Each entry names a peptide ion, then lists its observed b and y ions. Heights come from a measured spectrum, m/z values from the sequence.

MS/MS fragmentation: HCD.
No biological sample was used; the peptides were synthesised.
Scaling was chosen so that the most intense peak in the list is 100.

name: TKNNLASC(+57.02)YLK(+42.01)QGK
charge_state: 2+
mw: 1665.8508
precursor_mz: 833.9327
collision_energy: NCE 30
Ion m/z	Height [%]	ion
1096.546	100	y9
1025.508	73	y8
1437.715	44	y12
502.298	35	y4
230.150	34	b2
332.193	29	y3
1209.630	25	y10
204.134	23	y2
1323.673	23	y11
938.476	19	y7
615.382	18	y5
778.446	17	y6
571.320	16	b5
642.357	16	b6
783.409	16	y13(2+)
1165.567	16	b10
344.193	15	b3
1335.673	14	b11
147.113	10	y1
458.236	10	b4
729.389	4	b7
1463.731	4	b12
1052.483	3	b9
END

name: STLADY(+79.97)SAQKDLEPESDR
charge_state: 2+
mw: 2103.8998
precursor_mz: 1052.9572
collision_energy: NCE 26
Ion m/z	Height [%]	ion
603.273	100	y5
1502.641	35	b13
960.427	26	y8
809.343	25	y13(2+)
845.400	22	y7
732.316	21	y6
902.375	19	y15(2+)
1088.522	16	y9
175.119	15	y1
866.857	15	y14(2+)
958.917	15	y16(2+)
1374.650	15	y12
1373.599	12	b12
1260.514	11	b11
377.178	10	y3
1017.392	9	b9
1216.580	8	y10
1287.618	4	y11
731.265	3	b6
818.297	3	b7
1145.487	3	b10
302.171	2	b3
373.208	2	b4
488.235	2	b5
END

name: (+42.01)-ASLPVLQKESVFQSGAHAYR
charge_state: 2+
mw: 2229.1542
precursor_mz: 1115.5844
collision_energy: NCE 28
Ion m/z	Height [%]	ion
959.003	100	y17(2+)
1036.496	31	y9
1351.639	27	y12
1222.596	26	y11
510.292	23	b5
860.942	21	y15(2+)
411.224	20	b4
314.171	19	b3
1479.734	18	y13
761.369	16	y7
1008.572	14	b9
1059.061	13	y19(2+)
889.427	12	y8
1607.792	12	y14
409.219	10	y3
546.278	10	y4
623.376	10	b6
674.337	9	y6
1135.564	9	y10
804.400	8	y14(2+)
1015.545	8	y18(2+)
175.119	7	y1
201.087	7	b2
338.182	6	y2
740.371	5	y13(2+)
1720.877	5	y15
1916.998	5	y17
1095.604	4	b10
1194.673	3	b11
617.315	2	y5
1821.949	2	b17
END

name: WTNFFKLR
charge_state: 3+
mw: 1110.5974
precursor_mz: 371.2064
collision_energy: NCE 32
Ion m/z	Height [%]	ion
563.366	100	y4
416.298	99	y3
288.203	85	y2
175.119	81	y1
710.435	64	y5
355.721	20	y5(2+)
282.187	11	y4(2+)
412.742	11	y6(2+)
463.266	10	y7(2+)
824.478	10	y6
208.653	4	y3(2+)
END

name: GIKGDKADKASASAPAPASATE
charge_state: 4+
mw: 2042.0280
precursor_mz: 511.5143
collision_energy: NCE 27
Ion m/z	Height [%]	ion
734.891	100	b16(2+)
650.846	78	b14(2+)
148.060	54	y1
249.108	39	y2
490.263	26	b16(3+)
466.584	16	b15(3+)
546.293	16	b18(3+)
575.267	15	y6
522.614	14	b17(3+)
818.936	13	b18(2+)
434.233	10	b14(3+)
615.328	10	b13(2+)
632.666	9	b21(3+)
571.812	8	b12(2+)
862.452	8	b19(2+)
897.971	7	b20(2+)
699.373	4	b15(2+)
743.357	4	y8
457.259	3	b9(2+)
320.145	2	y3
410.554	2	b13(3+)
471.256	2	b5
492.777	2	b10(2+)
536.293	2	b11(2+)
598.983	2	b20(3+)
646.304	2	y7
785.415	2	b8
171.113	1	b2
393.211	1	b8(2+)
407.177	1	y4
END

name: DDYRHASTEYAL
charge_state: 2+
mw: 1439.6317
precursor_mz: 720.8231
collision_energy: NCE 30
Ion m/z	Height [%]	ion
538.226	100	b9(2+)
619.757	53	b10(2+)
1075.444	29	b9
655.276	23	b11(2+)
203.139	13	y2
423.180	10	b7(2+)
758.322	10	b6
845.354	10	b7
473.704	8	b8(2+)
1238.507	8	b10
132.102	6	y1
379.664	5	b6(2+)
550.226	5	b4
687.284	5	b5
366.202	3	y3
946.401	3	b8
1309.544	2	b11
END

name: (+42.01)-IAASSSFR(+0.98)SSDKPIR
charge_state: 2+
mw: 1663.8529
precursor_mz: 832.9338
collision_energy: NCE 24
Ion m/z	Height [%]	ion
513.351	100	y4
802.442	97	y7
755.386	55	y14(2+)
385.256	49	y3
684.349	38	y12(2+)
719.868	34	y13(2+)
227.139	28	b2
1280.659	28	y11
298.176	27	b3
959.527	24	y8
1106.595	20	y9
706.341	12	b7
385.208	11	b4
1367.691	11	y12
175.119	10	y1
715.410	10	y6
640.833	9	y11(2+)
1193.627	9	y10
1490.749	9	b14
597.317	7	y10(2+)
950.458	7	b9
1152.517	7	b11
END